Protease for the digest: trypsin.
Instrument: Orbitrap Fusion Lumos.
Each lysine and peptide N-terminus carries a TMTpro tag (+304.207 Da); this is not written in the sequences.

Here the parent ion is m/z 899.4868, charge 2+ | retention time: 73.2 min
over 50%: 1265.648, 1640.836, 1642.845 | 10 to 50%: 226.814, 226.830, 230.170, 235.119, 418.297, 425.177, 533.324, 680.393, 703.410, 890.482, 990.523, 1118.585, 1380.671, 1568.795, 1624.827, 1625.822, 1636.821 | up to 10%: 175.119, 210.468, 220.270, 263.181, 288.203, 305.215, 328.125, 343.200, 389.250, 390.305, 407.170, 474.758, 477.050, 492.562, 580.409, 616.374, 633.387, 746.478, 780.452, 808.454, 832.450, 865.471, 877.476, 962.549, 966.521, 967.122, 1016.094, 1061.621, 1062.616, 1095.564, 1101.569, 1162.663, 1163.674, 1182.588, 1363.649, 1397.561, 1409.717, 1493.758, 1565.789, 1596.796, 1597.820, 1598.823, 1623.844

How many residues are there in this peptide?
Its length is 13 residues.

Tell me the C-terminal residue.
That is arginine (R).

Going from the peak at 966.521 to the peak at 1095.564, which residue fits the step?
Between the peaks lies a gap of 129.043, matching glutamate (E), for which the residue mass is 129.043.

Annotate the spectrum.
{"y1": 175.119, "y2": 288.203, "y3": 389.250, "y5": 616.374, "y6": 703.410, "y7": 832.450, "y9": 990.523, "y10": 1118.585, "y11": 1265.648, "y12": 1380.671, "b1": 418.297, "b2": 533.324, "b3": 680.393, "b4": 808.454, "b5": 865.471, "b6": 966.521, "b7": 1095.564, "b8": 1182.588, "b10": 1409.717, "b12": 1623.844, "y6-18^2+": 343.200, "y12-17": 1363.649, "a1": 390.305, "a4": 780.452, "p-18^2+": 890.482, "intact tag": 305.215}

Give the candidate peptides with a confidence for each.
{"LDFQGTESLNTLR": "confident"}